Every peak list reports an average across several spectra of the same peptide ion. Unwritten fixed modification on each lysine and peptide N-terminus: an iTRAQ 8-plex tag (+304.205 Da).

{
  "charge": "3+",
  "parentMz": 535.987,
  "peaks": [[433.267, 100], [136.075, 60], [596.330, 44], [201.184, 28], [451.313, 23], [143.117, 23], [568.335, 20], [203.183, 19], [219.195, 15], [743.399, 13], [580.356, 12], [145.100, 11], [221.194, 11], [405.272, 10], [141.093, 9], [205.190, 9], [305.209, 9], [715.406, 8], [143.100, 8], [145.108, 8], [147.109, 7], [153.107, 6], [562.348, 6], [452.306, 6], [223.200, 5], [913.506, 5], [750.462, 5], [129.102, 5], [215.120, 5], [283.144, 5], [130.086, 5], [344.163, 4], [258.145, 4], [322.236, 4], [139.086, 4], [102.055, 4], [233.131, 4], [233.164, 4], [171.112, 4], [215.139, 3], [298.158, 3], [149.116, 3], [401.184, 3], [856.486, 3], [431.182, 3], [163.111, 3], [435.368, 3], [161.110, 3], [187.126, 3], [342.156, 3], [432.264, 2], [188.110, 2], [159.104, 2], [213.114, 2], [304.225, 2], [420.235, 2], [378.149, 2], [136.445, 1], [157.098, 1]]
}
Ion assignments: y1 +K = 451.31; y2 +E = 580.36; y4 +GL = 750.46; b1 +Q = 433.27; b2 +Y = 596.33; b3 +F = 743.40; b4 +L = 856.49; b5 +G = 913.51; y2-18 = 562.35; a1 = 405.27; a2 = 568.34; a3 = 715.41; internal-LG-28 = 143.12; internal-LG = 171.11; immonium E = 102.06; immonium Y = 136.08; tag ion = 305.21
Possible sequences: {"QYFLGLEK": "99%"}
Elemental formula: C62[13C]14H120N16[15N]2O19
Bonds covered: 7 of 7
Protein: Photosystem I chlorophyll a/b-binding protein 3-1, chloroplastic (LHCA3, Q9SY97)
Position in protein: 183-190
Taxon: Arabidopsis thaliana

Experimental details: The material is from Arabidopsis thaliana. Which fragmentation method? HCD.